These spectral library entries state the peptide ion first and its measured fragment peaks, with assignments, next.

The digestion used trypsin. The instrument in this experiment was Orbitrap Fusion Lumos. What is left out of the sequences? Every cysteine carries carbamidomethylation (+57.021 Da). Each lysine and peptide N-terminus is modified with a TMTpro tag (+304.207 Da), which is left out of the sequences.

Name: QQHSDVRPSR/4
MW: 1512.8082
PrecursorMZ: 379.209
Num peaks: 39
110.071 291 H immonium
151.096 73
169.425 32
175.119 69 y1
221.104 70
225.099 35 internal HS
226.817 299
226.832 81
239.151 86
243.355 35
249.099 42
249.644 35 y4-17(2+)
250.086 51
256.177 59 internal VR
305.214 118 cleaved tag
307.690 999 y5(2+)
322.241 71
335.701 68
340.125 62 internal HSD
359.204 277 y3
370.696 51
405.278 42 a1
408.718 175 y7(2+)
433.271 203 b1
450.298 63
450.728 63 b5(2+)
458.272 60
468.242 65 y8-18(2+)
476.969 51
477.249 138 y8(2+)
498.279 80 y4-17
532.270 34 y9-18(2+)
533.336 51 a2
556.280 34
561.332 145 b2
573.492 32
588.283 39
605.307 50
745.285 44
Confidence: 99%

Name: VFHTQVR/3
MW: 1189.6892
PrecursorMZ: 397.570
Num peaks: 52
110.071 756 H immonium
120.081 276 F immonium
175.119 143 y1
215.152 29
216.149 22
217.152 24
226.822 149
230.113 89 internal TQ
239.113 31 internal HT
257.140 30 internal FH-28
257.161 83 y2-17
274.187 80 y2
285.134 63 internal FH
305.214 173 cleaved tag
311.674 172 y5-18(2+)
320.680 118 y5(2+)
344.707 55 b3(2+)
376.287 260 a1
385.212 104
386.225 57 b4-18(2+)
391.566 337 precursor-18(3+)
402.245 254 y3
403.280 34
404.282 999 b1
436.258 28
450.255 32 b5-18(2+)
459.266 118 b5(2+)
466.241 24 internal HTQV
485.283 58 y4-18
486.267 44 y4-17
503.293 909 y4
506.778 32
507.363 21
508.791 17 b6(2+)
513.277 104
523.355 136 a2
550.349 34
551.350 698 b2
605.314 35
622.341 151 y5-18
623.333 46
640.351 340 y5
688.411 18 b3
743.389 19
745.205 13
752.383 25
769.409 139 y6-18
787.419 295 y6
787.508 20
797.404 14
868.477 17
886.496 27
Confidence: 99%

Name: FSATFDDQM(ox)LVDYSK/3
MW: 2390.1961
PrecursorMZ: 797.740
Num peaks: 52
200.964 88
226.814 999
226.830 671
231.432 100
233.180 100
259.773 98
263.068 151
294.692 104
304.090 99
305.214 96 cleaved tag
320.090 118
364.147 103 internal TFD
402.224 245
446.747 147
451.319 503 y1
477.102 109
487.251 157
520.771 118
522.358 142
538.352 322 y2
550.296 157
610.351 303 b3
650.316 117
650.414 192
662.370 120
663.380 356
673.310 146
682.313 172
682.810 362
701.415 182 y3
711.399 269 b4
745.485 136
763.501 150
764.429 132
768.420 129
801.037 106
816.442 412 y4
821.454 202
824.244 103
858.470 135 b5
881.507 107
892.484 299
915.509 193 y5
957.501 126
963.521 253
973.500 175 b6
1091.576 180
1156.049 137
1433.701 137
1434.715 272
1773.499 111
1911.771 111
Confidence: 99%